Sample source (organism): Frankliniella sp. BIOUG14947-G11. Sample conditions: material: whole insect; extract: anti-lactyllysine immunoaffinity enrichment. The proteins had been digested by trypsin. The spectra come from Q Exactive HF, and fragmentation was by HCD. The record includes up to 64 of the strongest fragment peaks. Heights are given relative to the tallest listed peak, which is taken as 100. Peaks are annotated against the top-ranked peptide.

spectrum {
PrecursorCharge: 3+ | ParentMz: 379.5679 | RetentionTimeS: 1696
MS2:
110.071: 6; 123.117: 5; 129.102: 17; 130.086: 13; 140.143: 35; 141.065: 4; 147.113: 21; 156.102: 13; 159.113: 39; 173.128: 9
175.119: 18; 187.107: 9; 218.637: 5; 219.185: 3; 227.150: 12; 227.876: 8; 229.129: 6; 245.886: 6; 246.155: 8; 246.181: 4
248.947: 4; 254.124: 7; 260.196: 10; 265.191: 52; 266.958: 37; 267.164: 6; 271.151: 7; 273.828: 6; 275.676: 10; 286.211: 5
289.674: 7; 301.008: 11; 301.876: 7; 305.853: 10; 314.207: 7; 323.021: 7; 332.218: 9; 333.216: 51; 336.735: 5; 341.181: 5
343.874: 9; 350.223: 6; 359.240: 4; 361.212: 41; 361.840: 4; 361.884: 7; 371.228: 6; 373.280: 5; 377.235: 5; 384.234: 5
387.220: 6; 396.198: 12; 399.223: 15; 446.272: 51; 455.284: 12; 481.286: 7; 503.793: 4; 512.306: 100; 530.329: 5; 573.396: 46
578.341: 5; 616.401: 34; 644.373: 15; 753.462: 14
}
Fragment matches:
175.119,y_1
229.129,y_2-NH3
246.155,y_2
289.674,b_5 2+
314.207,int ISL
359.240,y_3
377.235,y_7 2+
384.234,b_3
446.272,y_4
455.284,y_8 2+
481.286,b_4
503.793,y_9-NH3 2+
512.306,y_9 2+
578.341,b_5
753.462,y_7
Likeliest peptide: INRPPISLAR, confident
Modifications: none | Calculated monoisotopic mass: 1135.6826 Da | Observed mass: 1135.682 Da